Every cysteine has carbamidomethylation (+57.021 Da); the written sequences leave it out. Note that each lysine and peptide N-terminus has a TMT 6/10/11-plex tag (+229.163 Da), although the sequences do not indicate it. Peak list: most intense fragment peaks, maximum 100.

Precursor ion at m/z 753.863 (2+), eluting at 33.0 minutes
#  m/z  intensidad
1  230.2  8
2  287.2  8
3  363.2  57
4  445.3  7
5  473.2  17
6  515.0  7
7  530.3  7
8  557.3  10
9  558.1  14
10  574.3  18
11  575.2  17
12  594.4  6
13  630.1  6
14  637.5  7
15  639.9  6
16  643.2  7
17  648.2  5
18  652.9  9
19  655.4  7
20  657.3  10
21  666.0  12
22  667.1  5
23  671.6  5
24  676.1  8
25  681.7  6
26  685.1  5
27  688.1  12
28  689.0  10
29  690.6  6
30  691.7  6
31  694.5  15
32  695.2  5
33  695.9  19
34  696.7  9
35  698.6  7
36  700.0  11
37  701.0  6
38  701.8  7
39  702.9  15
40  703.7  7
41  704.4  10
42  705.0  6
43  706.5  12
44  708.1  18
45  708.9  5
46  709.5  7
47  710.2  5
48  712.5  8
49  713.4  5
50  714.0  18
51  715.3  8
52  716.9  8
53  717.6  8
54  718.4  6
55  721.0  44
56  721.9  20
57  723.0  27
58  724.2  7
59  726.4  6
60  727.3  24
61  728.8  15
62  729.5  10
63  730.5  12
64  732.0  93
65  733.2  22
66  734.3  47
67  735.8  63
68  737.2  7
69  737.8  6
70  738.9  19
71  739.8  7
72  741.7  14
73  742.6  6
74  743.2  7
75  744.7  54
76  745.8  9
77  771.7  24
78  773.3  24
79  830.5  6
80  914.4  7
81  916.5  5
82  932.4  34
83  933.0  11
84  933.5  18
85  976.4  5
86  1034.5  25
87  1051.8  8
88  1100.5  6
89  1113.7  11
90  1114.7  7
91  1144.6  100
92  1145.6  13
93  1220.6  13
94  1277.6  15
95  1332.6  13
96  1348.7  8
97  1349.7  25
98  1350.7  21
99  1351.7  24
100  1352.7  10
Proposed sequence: GWTCPTPDSTR (confidence 0.99)
Mods: only the fixed ones
Bonds covered: 7 of 10
Protein match: Bromodomain adjacent to zinc finger domain protein 2A (Baz2a, Q91YE5)
Protein positions: 1523-1533
Organism: Mus musculus
Neutral mass: 1505.711 Da
Stretches of unproven order: P5-T6, P7-D8, S9-T10
Ion assignments: 363.2 is y3 | 773.3 is y7 | 1034.5 is y9 | 1220.6 is y10 | 287.2 is b1 | 473.2 is b2 | 574.3 is b3 | 734.3 is b4 | 932.4 is b6 | 1144.6 is b8 | 1332.6 is b10 | 916.5 is y8-17 | 914.4 is b6-18 | 445.3 is a2 | 744.7 is parent-18^2 | 1145.6 is b8 isotope

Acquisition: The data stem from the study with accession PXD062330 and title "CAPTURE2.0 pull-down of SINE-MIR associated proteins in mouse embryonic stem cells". Material from Mus musculus was analysed. Recorded for this sample: strain: embryonic stem cells; material: cells; extract: CAPTURE2.0 biotin pull-down (biotinylated dCas9 with MIR-targeting sgRNAs). Protease used: trypsin. Mass spectrometer: Orbitrap Eclipse. Fragmentation method: CID. Low-resolution MS/MS; allow 0.5 m/z on fragment masses.